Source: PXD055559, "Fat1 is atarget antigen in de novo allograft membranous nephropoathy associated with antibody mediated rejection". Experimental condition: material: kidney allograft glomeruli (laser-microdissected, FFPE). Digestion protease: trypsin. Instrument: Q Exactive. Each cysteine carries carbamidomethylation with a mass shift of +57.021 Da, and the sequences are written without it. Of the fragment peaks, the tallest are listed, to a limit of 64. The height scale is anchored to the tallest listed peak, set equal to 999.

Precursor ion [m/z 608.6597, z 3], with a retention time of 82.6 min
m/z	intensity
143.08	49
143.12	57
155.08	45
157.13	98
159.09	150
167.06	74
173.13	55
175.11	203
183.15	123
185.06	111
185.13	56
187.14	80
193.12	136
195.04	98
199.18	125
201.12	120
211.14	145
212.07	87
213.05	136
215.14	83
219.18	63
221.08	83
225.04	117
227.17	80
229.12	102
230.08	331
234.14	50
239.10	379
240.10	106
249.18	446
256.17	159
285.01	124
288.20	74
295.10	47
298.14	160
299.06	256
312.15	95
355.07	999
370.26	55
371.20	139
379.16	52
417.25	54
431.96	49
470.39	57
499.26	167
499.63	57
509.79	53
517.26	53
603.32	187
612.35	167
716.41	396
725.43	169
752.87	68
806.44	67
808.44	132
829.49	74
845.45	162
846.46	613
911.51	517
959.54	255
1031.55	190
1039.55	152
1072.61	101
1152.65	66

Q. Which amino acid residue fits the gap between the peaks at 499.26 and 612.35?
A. Gap 113.09: leucine or isoleucine (L/I), residue mass 113.08.

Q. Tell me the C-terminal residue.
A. Lysine, K.

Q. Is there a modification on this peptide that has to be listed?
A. No, there is none to report.

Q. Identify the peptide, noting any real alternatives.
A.
- DNIDITLQWLIQHSK - 99%

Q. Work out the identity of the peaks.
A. y14-17^2 (846.46) | y7 (911.51) | b2 (230.08) | y6 (725.43) | y4 (499.26) | y5 (612.35) | y8 (1039.55) | imm(W) (159.09) | y3 (371.20) | b2-17 (213.05) | b2-18 (212.07) | y9 (1152.65) | y2 (234.14)
Looks chimeric with: AALLELWELR (2+, m/z 607.35): b2 (143.08) | b3 (256.17) | y2 (288.20) | y3 (417.25) | y4 (603.32) | y5 (716.41) | y6 (845.45)